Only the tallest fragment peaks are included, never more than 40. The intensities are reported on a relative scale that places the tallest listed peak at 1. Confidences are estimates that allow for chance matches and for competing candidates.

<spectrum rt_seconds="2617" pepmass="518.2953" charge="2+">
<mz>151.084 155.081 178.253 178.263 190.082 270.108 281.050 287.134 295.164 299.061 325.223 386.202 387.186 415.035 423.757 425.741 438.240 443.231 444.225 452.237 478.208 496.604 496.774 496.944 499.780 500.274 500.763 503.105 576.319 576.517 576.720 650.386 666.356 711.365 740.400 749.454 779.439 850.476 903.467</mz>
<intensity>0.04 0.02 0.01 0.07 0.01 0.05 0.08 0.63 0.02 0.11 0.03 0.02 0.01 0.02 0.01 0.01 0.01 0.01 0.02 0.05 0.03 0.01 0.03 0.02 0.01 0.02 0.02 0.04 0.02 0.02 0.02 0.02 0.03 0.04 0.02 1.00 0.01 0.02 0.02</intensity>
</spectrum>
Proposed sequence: KPVPDLVPGN, strong, 90%
Mods: none
Chemical formula: C47H78N12O14
Calculated mass: 1034.5760 Da
Precursor mass error: +0.0 ppm
Explained intensity: 69%
Bond coverage: 4 of 9
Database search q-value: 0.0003
Taxon: Homo sapiens
Residues the ladder does not order: K1-V3, P4-L6, G9-N10
Matched peaks:
m/z 155.081: int(PG)
m/z 190.082: y2
m/z 270.108: y3-17
m/z 287.134: y3
m/z 325.223: b3
m/z 386.202: y4
m/z 423.757: b8^2+
m/z 650.386: b6
m/z 711.365: y7
m/z 749.454: b7

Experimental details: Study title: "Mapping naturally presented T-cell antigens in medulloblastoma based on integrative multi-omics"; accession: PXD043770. The sample analysed here came from Homo sapiens. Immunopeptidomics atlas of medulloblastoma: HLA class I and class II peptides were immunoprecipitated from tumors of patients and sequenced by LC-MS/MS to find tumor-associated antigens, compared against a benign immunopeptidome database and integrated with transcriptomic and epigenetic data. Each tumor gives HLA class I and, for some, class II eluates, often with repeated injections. Data were acquired on peptides that had not been treated with a protease. Instrument used: Orbitrap Fusion Lumos. Fragmentation used: CID.